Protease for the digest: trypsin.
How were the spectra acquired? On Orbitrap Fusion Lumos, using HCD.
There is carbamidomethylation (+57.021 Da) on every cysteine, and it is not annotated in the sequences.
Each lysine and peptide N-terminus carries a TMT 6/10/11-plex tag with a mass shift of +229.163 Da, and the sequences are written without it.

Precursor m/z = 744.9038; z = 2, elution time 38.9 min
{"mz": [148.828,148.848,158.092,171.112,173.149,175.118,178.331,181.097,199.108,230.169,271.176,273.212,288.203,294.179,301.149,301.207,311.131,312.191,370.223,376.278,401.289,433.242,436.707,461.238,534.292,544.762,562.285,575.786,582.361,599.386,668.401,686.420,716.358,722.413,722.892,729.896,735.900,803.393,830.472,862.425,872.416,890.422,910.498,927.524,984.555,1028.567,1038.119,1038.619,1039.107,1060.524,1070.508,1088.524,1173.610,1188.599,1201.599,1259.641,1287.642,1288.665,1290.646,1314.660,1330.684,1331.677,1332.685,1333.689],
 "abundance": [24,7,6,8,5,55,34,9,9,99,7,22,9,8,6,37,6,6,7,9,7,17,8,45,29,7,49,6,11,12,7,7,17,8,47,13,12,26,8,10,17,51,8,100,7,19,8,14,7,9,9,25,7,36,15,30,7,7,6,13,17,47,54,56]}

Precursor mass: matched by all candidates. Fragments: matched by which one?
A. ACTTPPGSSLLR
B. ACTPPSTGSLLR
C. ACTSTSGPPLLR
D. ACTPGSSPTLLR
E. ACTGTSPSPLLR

Best fit: D
The b and y ion matches total 11 for A, 12 for B, 12 for C, 17 for D and 11 for E.

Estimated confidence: 99%
Labelled peaks: {"y(1)-NH3": 158.092, "internal TP-CO": 171.112, "y(1)": 175.118, "internal TP-H2O": 181.097, "internal TP": 199.108, "intact tag": 230.169, "y(2)-NH3": 271.176, "a(1)": 273.212, "y(2)": 288.203, "internal PTL-H2O": 294.179, "b(1)": 301.207, "internal PTL": 312.191, "y(3)": 401.289, "a(2)": 433.242, "b(2)": 461.238, "a(3)": 534.292, "b(3)": 562.285, "y(5)-NH3": 582.361, "y(5)": 599.386, "y(6)-H2O": 668.401, "y(6)": 686.420, "b(5)": 716.358, "parent-H2O++": 735.900, "b(6)": 803.393, "y(8)": 830.472, "a(7)": 862.425, "b(7)-H2O": 872.416, "b(7)": 890.422, "y(9)-NH3": 910.498, "y(9)": 927.524, "y(10)": 1028.567, "a(9)": 1060.524, "b(9)-H2O": 1070.508, "b(9)": 1088.524, "a(10)": 1173.610, "y(11)": 1188.599, "b(10)": 1201.599}